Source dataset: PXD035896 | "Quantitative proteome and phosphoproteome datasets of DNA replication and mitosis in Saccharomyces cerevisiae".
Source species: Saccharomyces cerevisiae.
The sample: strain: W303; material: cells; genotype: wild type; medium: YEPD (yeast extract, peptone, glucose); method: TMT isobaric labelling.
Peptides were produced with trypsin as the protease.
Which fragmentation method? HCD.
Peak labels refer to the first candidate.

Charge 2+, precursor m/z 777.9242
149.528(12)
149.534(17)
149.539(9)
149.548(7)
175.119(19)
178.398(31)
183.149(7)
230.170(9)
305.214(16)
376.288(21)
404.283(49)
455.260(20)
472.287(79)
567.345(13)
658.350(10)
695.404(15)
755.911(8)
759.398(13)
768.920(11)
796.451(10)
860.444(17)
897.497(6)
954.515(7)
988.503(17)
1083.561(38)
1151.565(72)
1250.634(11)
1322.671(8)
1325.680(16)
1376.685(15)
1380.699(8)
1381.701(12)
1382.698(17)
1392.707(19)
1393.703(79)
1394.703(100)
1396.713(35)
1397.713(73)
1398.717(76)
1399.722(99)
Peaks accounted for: 175.119 [y(1) +R] | 472.287 [y(4) +PLS] | 658.350 [y(6) +GE] | 759.398 [y(7) +T] | 860.444 [y(8) +T] | 988.503 [y(9) +Q] | 1151.565 [y(10) +Y] | 404.283 [b(1) +(+304.21)-V] | 567.345 [b(2) +Y] | 695.404 [b(3) +Q] | 796.451 [b(4) +T] | 897.497 [b(5) +T] | 954.515 [b(6) +G] | 1083.561 [b(7) +E] | 455.260 [y(4)-NH3] | 376.288 [a(1)] | 768.920 [precursor-H2O^2] | 305.214 [intact tag]
Proposed sequence: (+304.21)-VYQTTGEPLSR, probability 0.99
Modifications: a TMTpro tag on the N-terminus; Formula: C62[13C]7H112N16[15N]2O22; Precursor mass error: -2.3 ppm; Share of listed intensity explained: 39%; Bond coverage: 8 of 10; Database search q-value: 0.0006